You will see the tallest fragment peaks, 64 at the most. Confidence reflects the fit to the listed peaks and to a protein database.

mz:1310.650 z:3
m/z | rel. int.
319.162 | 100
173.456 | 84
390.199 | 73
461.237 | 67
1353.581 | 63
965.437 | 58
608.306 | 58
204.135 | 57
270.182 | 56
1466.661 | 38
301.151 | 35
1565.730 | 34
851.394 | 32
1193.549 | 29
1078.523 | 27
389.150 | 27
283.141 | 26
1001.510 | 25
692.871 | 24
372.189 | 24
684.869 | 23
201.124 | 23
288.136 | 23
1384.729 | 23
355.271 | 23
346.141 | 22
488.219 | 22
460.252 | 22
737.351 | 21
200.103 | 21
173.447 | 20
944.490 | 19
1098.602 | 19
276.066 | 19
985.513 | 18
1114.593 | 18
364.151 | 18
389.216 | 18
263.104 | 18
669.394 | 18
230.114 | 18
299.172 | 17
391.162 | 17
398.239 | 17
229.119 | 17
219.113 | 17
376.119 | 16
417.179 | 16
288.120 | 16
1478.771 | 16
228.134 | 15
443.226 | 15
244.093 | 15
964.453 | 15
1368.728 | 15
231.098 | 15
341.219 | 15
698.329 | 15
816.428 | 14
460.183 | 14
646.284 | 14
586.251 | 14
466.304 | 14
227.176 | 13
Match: VGIIGAGTM[+15.9949]GAGIAQAFAQTEGFTVVLC[+57.0215]DINNEFAAN[+0.9840]GK
Probability correct: 90%
Matched intensity: 69%
Bond coverage: 20 of 38
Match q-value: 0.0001
Protein's organism: Fusobacterium nucleatum
Observed mass: 3928.928 Da
Explained peaks: 200.103 internal AQ; 201.124 internal TV; 204.135 y2; 219.113 internal AF; 227.176 internal II; 228.134 internal IN; 229.119 internal DI; 230.114 internal QT; 231.098 internal TE; 244.093 internal NE; 270.182 b3; 276.066 internal C[+57.0215]D; 288.120 internal TEG; 299.172 internal IGAG; 301.151 y3-H2O; 319.162 y3; 341.219 internal GIIG; 372.189 y4-H2O; 389.150 internal LC[+57.0215]D; 390.199 y4; 391.162 internal NEF; 461.237 y5; 488.219 internal VLC[+57.0215]D; 608.306 y6; 669.394 b8; 737.351 y7; 816.428 b9; 851.394 y8; 944.490 b11; 965.437 y9; 1001.510 b12; 1078.523 y10; 1114.593 b13; 1193.549 y11; 1353.581 y12; 1384.729 b16; 1466.661 y13; 1565.730 y14

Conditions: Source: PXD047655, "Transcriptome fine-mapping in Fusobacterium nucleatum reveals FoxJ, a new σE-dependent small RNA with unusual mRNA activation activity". In terms of species, the sample is from Fusobacterium nucleatum subsp. nucleatum ATCC 23726. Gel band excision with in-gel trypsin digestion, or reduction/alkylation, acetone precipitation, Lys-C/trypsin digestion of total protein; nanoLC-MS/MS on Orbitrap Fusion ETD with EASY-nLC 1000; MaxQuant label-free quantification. Experimental condition: strain: ATCC 23726; material: cells; genome: NZ_CP028109.1. Enzymatic digestion was performed using trypsin. MS/MS on Orbitrap Fusion, fragmentation by HCD.